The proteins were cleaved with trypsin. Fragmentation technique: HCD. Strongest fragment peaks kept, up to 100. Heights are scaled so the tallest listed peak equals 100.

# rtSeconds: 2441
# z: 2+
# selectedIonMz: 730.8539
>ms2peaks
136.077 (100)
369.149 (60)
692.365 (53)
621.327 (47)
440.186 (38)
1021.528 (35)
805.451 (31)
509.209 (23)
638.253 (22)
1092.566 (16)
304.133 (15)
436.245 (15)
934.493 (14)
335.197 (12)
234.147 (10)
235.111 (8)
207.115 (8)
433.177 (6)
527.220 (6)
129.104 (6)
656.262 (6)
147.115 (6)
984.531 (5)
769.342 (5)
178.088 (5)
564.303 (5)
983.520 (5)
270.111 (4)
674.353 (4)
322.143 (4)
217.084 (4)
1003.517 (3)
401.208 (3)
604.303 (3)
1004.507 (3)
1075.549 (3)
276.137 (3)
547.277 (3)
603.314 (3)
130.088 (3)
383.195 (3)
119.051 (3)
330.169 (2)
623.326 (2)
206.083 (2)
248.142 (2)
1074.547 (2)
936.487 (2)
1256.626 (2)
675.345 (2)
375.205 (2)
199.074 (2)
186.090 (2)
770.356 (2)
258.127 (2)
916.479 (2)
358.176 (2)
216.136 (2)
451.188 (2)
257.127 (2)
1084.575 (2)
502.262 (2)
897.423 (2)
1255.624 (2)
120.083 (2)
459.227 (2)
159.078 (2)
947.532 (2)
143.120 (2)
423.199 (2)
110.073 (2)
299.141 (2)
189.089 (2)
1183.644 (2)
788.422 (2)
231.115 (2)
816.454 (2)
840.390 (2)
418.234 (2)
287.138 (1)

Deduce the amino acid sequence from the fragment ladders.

Precursor: m/z 730.8539; charge: 2+; neutral mass: 1459.693 Da.

From a start of water plus a proton (19.018), the y ions read from the C-terminal end:
y1 147.115: +128.097 = K
y2 234.147: +87.032 = S
y3 335.197: +101.050 = T
y4 436.245: +101.048 = T
y5 564.303: +128.058 = Q
y6 621.327: +57.024 = G
y7 692.365: +71.038 = A
y8 805.451: +113.086 = L/I
y9 934.493: +129.042 = E
y10 1021.528: +87.035 = S
y11 1092.566: +71.038 = A
y12 1255.624: +163.058 = Y
Last y -> MH+ (whole peptide): 205.08 = Y with the terminal +42.01

b ladder (N-terminus first), start = proton (1.007):
b1 206.083: +205.076 = Y with the terminal +42.01
b2 369.149: +163.066 = Y
b3 440.186: +71.037 = A
b4 527.220: +87.034 = S
b5 656.262: +129.042 = E
b6 769.342: +113.080 = L/I
b7 840.390: +71.048 = A

[Acetyl]-YYASEIAGQTTSK matches; calculated mass 1459.683 Da. Note that the steps do not separate L from I.

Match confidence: 99%
Fragment annotation:
129.104	y1-18
130.088	y1-17
136.077	imm(Y)
147.115	y1
159.078	internal AS
178.088	a1
186.090	internal GQ
189.089	internal TS
199.074	internal SE-18
206.083	b1
207.115	internal YA-28
216.136	y2-18
217.084	internal SE
234.147	y2
235.111	internal YA
257.127	internal AGQ
287.138	internal GQT
304.133	internal YAS-18
322.143	internal YAS
330.169	internal SEI
335.197	y3
358.176	internal AGQT
369.149	b2
401.208	internal ASEI
418.234	y4-18
436.245	y4
440.186	b3
451.188	internal YASE
502.262	y10-18^2
509.209	b4-18
527.220	b4
547.277	y5-17
564.303	y5
603.314	y6-18
604.303	y6-17
621.327	y6
638.253	b5-18
656.262	b5
674.353	y7-18
675.345	y7-17
692.365	y7
769.342	b6
788.422	y8-17
805.451	y8
840.390	b7
916.479	y9-18
934.493	y9
1003.517	y10-18
1004.507	y10-17
1021.528	y10
1074.547	y11-18
1075.549	y11-17
1092.566	y11
1255.624	y12
1256.626	y12 M+1